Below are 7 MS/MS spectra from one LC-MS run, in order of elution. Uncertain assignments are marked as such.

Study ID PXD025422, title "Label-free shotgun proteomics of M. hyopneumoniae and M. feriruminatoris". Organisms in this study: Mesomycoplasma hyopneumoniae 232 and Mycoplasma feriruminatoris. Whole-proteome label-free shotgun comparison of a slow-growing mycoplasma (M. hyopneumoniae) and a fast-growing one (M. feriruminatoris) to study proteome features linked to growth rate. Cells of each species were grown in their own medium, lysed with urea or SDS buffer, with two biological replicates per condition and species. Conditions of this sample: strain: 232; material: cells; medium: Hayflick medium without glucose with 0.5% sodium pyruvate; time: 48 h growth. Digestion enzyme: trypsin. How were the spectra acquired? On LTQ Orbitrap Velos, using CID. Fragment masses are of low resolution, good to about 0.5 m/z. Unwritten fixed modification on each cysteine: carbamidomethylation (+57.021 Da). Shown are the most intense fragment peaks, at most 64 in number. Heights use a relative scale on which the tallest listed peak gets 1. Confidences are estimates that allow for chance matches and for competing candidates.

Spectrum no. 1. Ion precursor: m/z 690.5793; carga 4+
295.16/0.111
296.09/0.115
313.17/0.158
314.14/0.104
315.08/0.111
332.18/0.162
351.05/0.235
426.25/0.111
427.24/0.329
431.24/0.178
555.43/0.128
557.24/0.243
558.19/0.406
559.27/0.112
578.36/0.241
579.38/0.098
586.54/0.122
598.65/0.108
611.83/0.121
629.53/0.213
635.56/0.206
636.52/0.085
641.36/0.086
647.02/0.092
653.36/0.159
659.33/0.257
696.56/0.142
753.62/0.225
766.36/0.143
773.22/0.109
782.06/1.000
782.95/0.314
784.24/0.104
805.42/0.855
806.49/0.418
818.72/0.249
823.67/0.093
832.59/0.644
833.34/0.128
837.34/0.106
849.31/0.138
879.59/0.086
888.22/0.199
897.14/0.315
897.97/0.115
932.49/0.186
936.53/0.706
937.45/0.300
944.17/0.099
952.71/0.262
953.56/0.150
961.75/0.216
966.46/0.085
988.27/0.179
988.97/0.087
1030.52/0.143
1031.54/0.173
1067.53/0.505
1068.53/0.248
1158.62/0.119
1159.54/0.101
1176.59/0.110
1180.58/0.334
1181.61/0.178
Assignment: WTSDYLAEETGNGLDLVIDGHSHTK at M+1 (75%); WTSDYLAEETGN[Deamidated]GLDLVIDGHSHTK (10%)
Neutral mass: 2758.288 Da (M+1 peak)
Fragment ions, assuming the first:
295.16/0.111 none
296.09/0.115 none
313.17/0.158 none
314.14/0.104 none
315.08/0.111 none
332.18/0.162 none
351.05/0.235 none
426.25/0.111 none
427.24/0.329 none
431.24/0.178 none
555.43/0.128 none
557.24/0.243 none
558.19/0.406 none
559.27/0.112 none
578.36/0.241 none
579.38/0.098 none
586.54/0.122 none
598.65/0.108 none
611.83/0.121 none
629.53/0.213 none
635.56/0.206 none
636.52/0.085 none
641.36/0.086 none
647.02/0.092 none
653.36/0.159 b5
659.33/0.257 none
696.56/0.142 y13(2+)
753.62/0.225 y14(2+)
766.36/0.143 b6
773.22/0.109 none
782.06/1.000 y15(2+)
782.95/0.314 none
784.24/0.104 none
805.42/0.855 none
806.49/0.418 none
818.72/0.249 none
823.67/0.093 none
832.59/0.644 y16(2+)
833.34/0.128 none
837.34/0.106 b7
849.31/0.138 none
879.59/0.086 none
888.22/0.199 none
897.14/0.315 y17(2+)
897.97/0.115 none
932.49/0.186 none
936.53/0.706 none
937.45/0.300 none
944.17/0.099 none
952.71/0.262 none
953.56/0.150 none
961.75/0.216 y18(2+)
966.46/0.085 b8
988.27/0.179 none
988.97/0.087 none
1030.52/0.143 none
1031.54/0.173 none
1067.53/0.505 none
1068.53/0.248 none
1158.62/0.119 none
1159.54/0.101 none
1176.59/0.110 none
1180.58/0.334 none
1181.61/0.178 none

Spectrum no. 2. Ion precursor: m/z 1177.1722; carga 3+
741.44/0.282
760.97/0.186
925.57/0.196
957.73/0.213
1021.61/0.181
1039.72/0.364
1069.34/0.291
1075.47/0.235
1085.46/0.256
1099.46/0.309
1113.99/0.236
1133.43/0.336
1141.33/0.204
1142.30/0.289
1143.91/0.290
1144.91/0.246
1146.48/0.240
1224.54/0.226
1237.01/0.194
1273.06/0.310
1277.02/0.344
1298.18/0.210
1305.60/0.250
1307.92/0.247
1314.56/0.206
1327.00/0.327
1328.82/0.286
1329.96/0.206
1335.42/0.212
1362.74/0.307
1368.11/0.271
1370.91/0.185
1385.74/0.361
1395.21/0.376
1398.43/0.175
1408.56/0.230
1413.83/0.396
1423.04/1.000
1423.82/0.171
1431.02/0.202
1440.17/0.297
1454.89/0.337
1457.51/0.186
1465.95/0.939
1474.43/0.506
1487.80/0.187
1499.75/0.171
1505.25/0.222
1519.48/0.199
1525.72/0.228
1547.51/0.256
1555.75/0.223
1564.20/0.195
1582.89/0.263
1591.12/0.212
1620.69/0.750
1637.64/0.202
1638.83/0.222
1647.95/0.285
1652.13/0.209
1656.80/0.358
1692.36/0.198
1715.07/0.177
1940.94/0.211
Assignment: TQGTENQTTDNN[Deamidated]FWSESTSDLSDQTNFDFAK (25%); TQGTEN[Deamidated]QTTDNNFWSESTSDLSDQTNFDFAK (20%); TQGTENQTTDN[Deamidated]NFWSESTSDLSDQTNFDFAK (20%); TQ[Deamidated]GTENQTTDNNFWSESTSDLSDQTNFDFAK (10%)
Neutral mass: 3528.495 Da
Fragment ions, assuming the first:
741.44/0.282 y6
760.97/0.186 none
925.57/0.196 none
957.73/0.213 none
1021.61/0.181 none
1039.72/0.364 y18(2+)
1069.34/0.291 none
1075.47/0.235 none
1085.46/0.256 y9
1099.46/0.309 none
1113.99/0.236 b20-18(2+)
1133.43/0.336 none
1141.33/0.204 none
1142.30/0.289 none
1143.91/0.290 none
1144.91/0.246 none
1146.48/0.240 none
1224.54/0.226 none
1237.01/0.194 none
1273.06/0.310 none
1277.02/0.344 none
1298.18/0.210 none
1305.60/0.250 b12
1307.92/0.247 none
1314.56/0.206 none
1327.00/0.327 none
1328.82/0.286 none
1329.96/0.206 none
1335.42/0.212 y23(2+) or b24-18(2+)
1362.74/0.307 none
1368.11/0.271 none
1370.91/0.185 none
1385.74/0.361 none
1395.21/0.376 b25(2+)
1398.43/0.175 none
1408.56/0.230 none
1413.83/0.396 none
1423.04/1.000 none
1423.82/0.171 none
1431.02/0.202 none
1440.17/0.297 none
1454.89/0.337 none
1457.51/0.186 none
1465.95/0.939 none
1474.43/0.506 none
1487.80/0.187 y13
1499.75/0.171 none
1505.25/0.222 none
1519.48/0.199 none
1525.72/0.228 b27(2+)
1547.51/0.256 none
1555.75/0.223 none
1564.20/0.195 none
1582.89/0.263 none
1591.12/0.212 none
1620.69/0.750 b14-18
1637.64/0.202 none
1638.83/0.222 b14
1647.95/0.285 b29-18(2+)
1652.13/0.209 none
1656.80/0.358 b29(2+)
1692.36/0.198 b30(2+)
1715.07/0.177 y30(2+)
1940.94/0.211 none

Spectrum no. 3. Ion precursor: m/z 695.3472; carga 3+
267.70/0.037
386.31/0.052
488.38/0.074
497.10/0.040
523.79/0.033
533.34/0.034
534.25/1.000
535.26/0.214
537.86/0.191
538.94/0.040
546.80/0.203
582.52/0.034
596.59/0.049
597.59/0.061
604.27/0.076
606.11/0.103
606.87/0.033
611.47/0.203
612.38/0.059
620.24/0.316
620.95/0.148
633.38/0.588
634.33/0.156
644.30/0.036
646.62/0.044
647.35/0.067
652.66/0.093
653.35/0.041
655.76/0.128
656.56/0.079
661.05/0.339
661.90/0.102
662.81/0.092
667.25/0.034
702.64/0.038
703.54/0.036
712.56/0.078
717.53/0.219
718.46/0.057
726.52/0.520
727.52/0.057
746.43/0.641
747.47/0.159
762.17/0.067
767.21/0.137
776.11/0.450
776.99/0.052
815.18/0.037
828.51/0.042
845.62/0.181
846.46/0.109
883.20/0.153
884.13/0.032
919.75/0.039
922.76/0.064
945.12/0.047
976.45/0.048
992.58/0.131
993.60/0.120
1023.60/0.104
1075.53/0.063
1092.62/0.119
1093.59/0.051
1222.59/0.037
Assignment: QEMREN[Deamidated]GFVFVLVPFDR (80%)
Neutral mass: 2083.020 Da
Fragment ions:
267.70/0.037 y4(2+)
386.31/0.052 none
488.38/0.074 none
497.10/0.040 none
523.79/0.033 none
533.34/0.034 none
534.25/1.000 y4
535.26/0.214 y4 isotope
537.86/0.191 none
538.94/0.040 none
546.80/0.203 b9(2+) or y9(2+)
582.52/0.034 none
596.59/0.049 none
597.59/0.061 none
604.27/0.076 none
606.11/0.103 none
606.87/0.033 none
611.47/0.203 none
612.38/0.059 none
620.24/0.316 y10(2+) or b10(2+)
620.95/0.148 none
633.38/0.588 y5
634.33/0.156 y5 isotope
644.30/0.036 none
646.62/0.044 none
647.35/0.067 none
652.66/0.093 none
653.35/0.041 none
655.76/0.128 none
656.56/0.079 none
661.05/0.339 b11-18(2+)
661.90/0.102 none
662.81/0.092 none
667.25/0.034 none
702.64/0.038 none
703.54/0.036 none
712.56/0.078 none
717.53/0.219 b12-18(2+)
718.46/0.057 none
726.52/0.520 b12(2+)
727.52/0.057 none
746.43/0.641 y6
747.47/0.159 y6 isotope
762.17/0.067 none
767.21/0.137 b13-18(2+)
776.11/0.450 b13(2+)
776.99/0.052 none
815.18/0.037 none
828.51/0.042 none
845.62/0.181 y7
846.46/0.109 none
883.20/0.153 none
884.13/0.032 none
919.75/0.039 none
922.76/0.064 none
945.12/0.047 none
976.45/0.048 none
992.58/0.131 y8
993.60/0.120 none
1023.60/0.104 none
1075.53/0.063 b9-17
1092.62/0.119 b9
1093.59/0.051 b9 isotope
1222.59/0.037 b10-17

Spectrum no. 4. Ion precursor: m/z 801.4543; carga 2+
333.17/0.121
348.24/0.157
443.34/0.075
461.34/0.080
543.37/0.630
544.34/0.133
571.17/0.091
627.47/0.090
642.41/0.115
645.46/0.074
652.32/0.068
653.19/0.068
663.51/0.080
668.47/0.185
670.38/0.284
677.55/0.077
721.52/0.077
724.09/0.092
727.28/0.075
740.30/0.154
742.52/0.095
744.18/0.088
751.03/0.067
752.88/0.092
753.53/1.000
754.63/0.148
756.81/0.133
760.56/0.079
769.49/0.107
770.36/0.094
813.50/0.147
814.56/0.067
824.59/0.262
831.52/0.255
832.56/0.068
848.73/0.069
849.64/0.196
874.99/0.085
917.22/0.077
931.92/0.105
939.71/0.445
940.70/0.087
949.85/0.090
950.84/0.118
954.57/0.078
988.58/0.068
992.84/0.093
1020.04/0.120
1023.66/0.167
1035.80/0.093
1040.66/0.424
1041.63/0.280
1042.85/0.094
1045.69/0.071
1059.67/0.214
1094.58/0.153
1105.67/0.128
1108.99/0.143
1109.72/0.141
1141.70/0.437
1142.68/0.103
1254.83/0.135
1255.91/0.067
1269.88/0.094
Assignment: TFVLTTN[Deamidated]APLPLWK (99%)
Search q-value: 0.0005
Neutral mass: 1600.894 Da
Fragment ions:
333.17/0.121 y2
348.24/0.157 b3
443.34/0.075 b4-18
461.34/0.080 b4
543.37/0.630 y4
544.34/0.133 none
571.17/0.091 none
627.47/0.090 none
642.41/0.115 none
645.46/0.074 b6-18
652.32/0.068 none
653.19/0.068 none
663.51/0.080 b6
668.47/0.185 none
670.38/0.284 none
677.55/0.077 y12(2+)
721.52/0.077 none
724.09/0.092 none
727.28/0.075 none
740.30/0.154 none
742.52/0.095 none
744.18/0.088 none
751.03/0.067 y13(2+)
752.88/0.092 none
753.53/1.000 y6
754.63/0.148 y6 isotope
756.81/0.133 none
760.56/0.079 b7-18
769.49/0.107 none
770.36/0.094 none
813.50/0.147 none
814.56/0.067 none
824.59/0.262 y7
831.52/0.255 b8-18
832.56/0.068 none
848.73/0.069 none
849.64/0.196 b8
874.99/0.085 none
917.22/0.077 none
931.92/0.105 none
939.71/0.445 y8
940.70/0.087 y8 isotope
949.85/0.090 none
950.84/0.118 none
954.57/0.078 none
988.58/0.068 none
992.84/0.093 none
1020.04/0.120 none
1023.66/0.167 y9-17
1035.80/0.093 none
1040.66/0.424 y9
1041.63/0.280 none
1042.85/0.094 none
1045.69/0.071 none
1059.67/0.214 b10
1094.58/0.153 none
1105.67/0.128 none
1108.99/0.143 none
1109.72/0.141 none
1141.70/0.437 y10
1142.68/0.103 y10 isotope
1254.83/0.135 y11
1255.91/0.067 y11 isotope
1269.88/0.094 b12

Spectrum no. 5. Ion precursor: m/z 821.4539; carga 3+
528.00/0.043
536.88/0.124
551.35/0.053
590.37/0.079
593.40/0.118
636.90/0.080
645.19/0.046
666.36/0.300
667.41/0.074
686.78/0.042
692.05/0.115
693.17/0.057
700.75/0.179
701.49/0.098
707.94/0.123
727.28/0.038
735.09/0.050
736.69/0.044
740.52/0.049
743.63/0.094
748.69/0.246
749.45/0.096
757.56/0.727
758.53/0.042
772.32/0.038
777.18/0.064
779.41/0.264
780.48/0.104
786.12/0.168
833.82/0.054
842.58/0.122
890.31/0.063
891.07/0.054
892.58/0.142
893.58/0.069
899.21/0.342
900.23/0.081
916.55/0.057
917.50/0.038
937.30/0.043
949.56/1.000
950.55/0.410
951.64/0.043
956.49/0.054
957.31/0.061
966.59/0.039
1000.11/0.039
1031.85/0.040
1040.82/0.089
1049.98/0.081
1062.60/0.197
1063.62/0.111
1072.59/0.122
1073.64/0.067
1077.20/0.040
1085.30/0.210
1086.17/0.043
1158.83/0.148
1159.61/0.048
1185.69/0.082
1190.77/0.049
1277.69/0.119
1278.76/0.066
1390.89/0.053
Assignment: YRGVNPTQGVISQLGLIDSVAFK (99%)
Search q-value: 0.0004
Neutral mass: 2461.340 Da
Fragment ions:
528.00/0.043 none
536.88/0.124 b10(2+)
551.35/0.053 y5
590.37/0.079 b5
593.40/0.118 b11(2+)
636.90/0.080 b12(2+)
645.19/0.046 none
666.36/0.300 y6
667.41/0.074 y6 isotope
686.78/0.042 none
692.05/0.115 b13-18(2+)
693.17/0.057 none
700.75/0.179 b13(2+)
701.49/0.098 none
707.94/0.123 none
727.28/0.038 none
735.09/0.050 none
736.69/0.044 none
740.52/0.049 none
743.63/0.094 none
748.69/0.246 none
749.45/0.096 none
757.56/0.727 b14(2+)
758.53/0.042 none
772.32/0.038 none
777.18/0.064 none
779.41/0.264 y7
780.48/0.104 y7 isotope
786.12/0.168 b15(2+)
833.82/0.054 none
842.58/0.122 b16(2+)
890.31/0.063 none
891.07/0.054 none
892.58/0.142 y8
893.58/0.069 y8 isotope
899.21/0.342 b17(2+)
900.23/0.081 none
916.55/0.057 b8
917.50/0.038 b8 isotope
937.30/0.043 none
949.56/1.000 y9
950.55/0.410 y9 isotope
951.64/0.043 none
956.49/0.054 none
957.31/0.061 none
966.59/0.039 none
1000.11/0.039 b19(2+)
1031.85/0.040 none
1040.82/0.089 b20-18(2+)
1049.98/0.081 b20(2+)
1062.60/0.197 y10
1063.62/0.111 y10 isotope
1072.59/0.122 b10
1073.64/0.067 b10 isotope
1077.20/0.040 none
1085.30/0.210 b21(2+)
1086.17/0.043 none
1158.83/0.148 b22(2+)
1159.61/0.048 none
1185.69/0.082 b11
1190.77/0.049 y11
1277.69/0.119 y12
1278.76/0.066 y12 isotope
1390.89/0.053 y13

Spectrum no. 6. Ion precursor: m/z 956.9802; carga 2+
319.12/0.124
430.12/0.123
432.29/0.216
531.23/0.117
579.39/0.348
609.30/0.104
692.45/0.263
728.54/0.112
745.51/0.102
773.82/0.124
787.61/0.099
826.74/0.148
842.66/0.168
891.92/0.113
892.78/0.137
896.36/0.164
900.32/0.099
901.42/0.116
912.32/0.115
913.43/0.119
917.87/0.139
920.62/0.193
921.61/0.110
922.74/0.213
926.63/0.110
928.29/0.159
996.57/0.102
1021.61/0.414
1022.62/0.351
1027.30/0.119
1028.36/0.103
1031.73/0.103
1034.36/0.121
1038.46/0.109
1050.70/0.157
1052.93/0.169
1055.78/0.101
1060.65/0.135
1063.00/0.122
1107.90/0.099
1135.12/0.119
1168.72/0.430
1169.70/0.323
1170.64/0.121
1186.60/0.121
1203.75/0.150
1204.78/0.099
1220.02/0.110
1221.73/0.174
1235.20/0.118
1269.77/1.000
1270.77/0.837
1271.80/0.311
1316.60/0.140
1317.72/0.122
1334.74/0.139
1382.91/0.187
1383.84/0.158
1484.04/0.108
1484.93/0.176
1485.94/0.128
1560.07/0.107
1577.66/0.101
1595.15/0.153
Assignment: NEGETITFTDILFIN[Deamidated]GK (95%)
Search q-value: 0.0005
Neutral mass: 1911.946 Da
Fragment ions:
319.12/0.124 y3
430.12/0.123 b4
432.29/0.216 y4
531.23/0.117 b5
579.39/0.348 y5
609.30/0.104 none
692.45/0.263 y6
728.54/0.112 none
745.51/0.102 b7
773.82/0.124 none
787.61/0.099 y7-18
826.74/0.148 none
842.66/0.168 none
891.92/0.113 none
892.78/0.137 none
896.36/0.164 none
900.32/0.099 y16(2+)
901.42/0.116 none
912.32/0.115 none
913.43/0.119 none
917.87/0.139 none
920.62/0.193 y8
921.61/0.110 y8 isotope
922.74/0.213 none
926.63/0.110 none
928.29/0.159 none
996.57/0.102 none
1021.61/0.414 y9
1022.62/0.351 none
1027.30/0.119 none
1028.36/0.103 none
1031.73/0.103 none
1034.36/0.121 none
1038.46/0.109 none
1050.70/0.157 none
1052.93/0.169 none
1055.78/0.101 none
1060.65/0.135 none
1063.00/0.122 none
1107.90/0.099 none
1135.12/0.119 none
1168.72/0.430 y10
1169.70/0.323 y10 isotope
1170.64/0.121 none
1186.60/0.121 none
1203.75/0.150 none
1204.78/0.099 none
1220.02/0.110 none
1221.73/0.174 b11
1235.20/0.118 none
1269.77/1.000 y11
1270.77/0.837 y11 isotope
1271.80/0.311 none
1316.60/0.140 none
1317.72/0.122 none
1334.74/0.139 b12
1382.91/0.187 y12
1383.84/0.158 y12 isotope
1484.04/0.108 y13
1484.93/0.176 none
1485.94/0.128 none
1560.07/0.107 none
1577.66/0.101 none
1595.15/0.153 none

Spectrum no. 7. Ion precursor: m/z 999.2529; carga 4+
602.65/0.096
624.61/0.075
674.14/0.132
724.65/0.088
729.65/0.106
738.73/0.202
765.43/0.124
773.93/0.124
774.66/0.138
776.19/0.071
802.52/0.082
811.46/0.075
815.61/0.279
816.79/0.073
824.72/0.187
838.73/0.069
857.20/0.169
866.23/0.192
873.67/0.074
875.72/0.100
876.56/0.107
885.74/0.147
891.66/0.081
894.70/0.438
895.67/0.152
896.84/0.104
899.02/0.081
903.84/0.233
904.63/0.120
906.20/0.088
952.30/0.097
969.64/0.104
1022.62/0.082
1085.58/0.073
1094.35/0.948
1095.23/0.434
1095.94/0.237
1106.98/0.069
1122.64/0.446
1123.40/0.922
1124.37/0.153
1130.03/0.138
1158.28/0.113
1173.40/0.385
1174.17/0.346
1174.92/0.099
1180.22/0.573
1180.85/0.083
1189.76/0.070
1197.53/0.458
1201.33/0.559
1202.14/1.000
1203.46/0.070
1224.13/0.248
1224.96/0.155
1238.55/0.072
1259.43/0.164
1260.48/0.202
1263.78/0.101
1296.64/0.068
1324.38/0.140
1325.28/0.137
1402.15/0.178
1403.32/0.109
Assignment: TPGHPEYGHTLGVEATTGPLGQGIAMGVGLAMAQAHLHSK at M+2 (45%); TPGHPEYGHTLGVEATTGPLGQ[Deamidated]GIAMGVGLAMAQAHLHSK at M+1 (40%)
Neutral mass: 3992.982 Da (M+2 peak)
Fragment ions, assuming the first:
602.65/0.096 none
624.61/0.075 b12(2+)
674.14/0.132 none
724.65/0.088 none
729.65/0.106 none
738.73/0.202 none
765.43/0.124 none
773.93/0.124 b15(2+)
774.66/0.138 none
776.19/0.071 y15(2+)
802.52/0.082 none
811.46/0.075 none
815.61/0.279 none
816.79/0.073 none
824.72/0.187 b16(2+)
838.73/0.069 none
857.20/0.169 none
866.23/0.192 none
873.67/0.074 none
875.72/0.100 none
876.56/0.107 none
885.74/0.147 none
891.66/0.081 y8
894.70/0.438 none
895.67/0.152 none
896.84/0.104 none
899.02/0.081 none
903.84/0.233 none
904.63/0.120 none
906.20/0.088 none
952.30/0.097 b19(2+)
969.64/0.104 none
1022.62/0.082 y9
1085.58/0.073 none
1094.35/0.948 y22(2+)
1095.23/0.434 none
1095.94/0.237 none
1106.98/0.069 none
1122.64/0.446 y23(2+)
1123.40/0.922 none
1124.37/0.153 none
1130.03/0.138 b23(2+)
1158.28/0.113 none
1173.40/0.385 y24(2+)
1174.17/0.346 none
1174.92/0.099 none
1180.22/0.573 none
1180.85/0.083 none
1189.76/0.070 y11-17
1197.53/0.458 none
1201.33/0.559 none
1202.14/1.000 none
1203.46/0.070 none
1224.13/0.248 y25(2+)
1224.96/0.155 none
1238.55/0.072 none
1259.43/0.164 y26(2+)
1260.48/0.202 none
1263.78/0.101 y12
1296.64/0.068 none
1324.38/0.140 none
1325.28/0.137 none
1402.15/0.178 y29(2+)
1403.32/0.109 none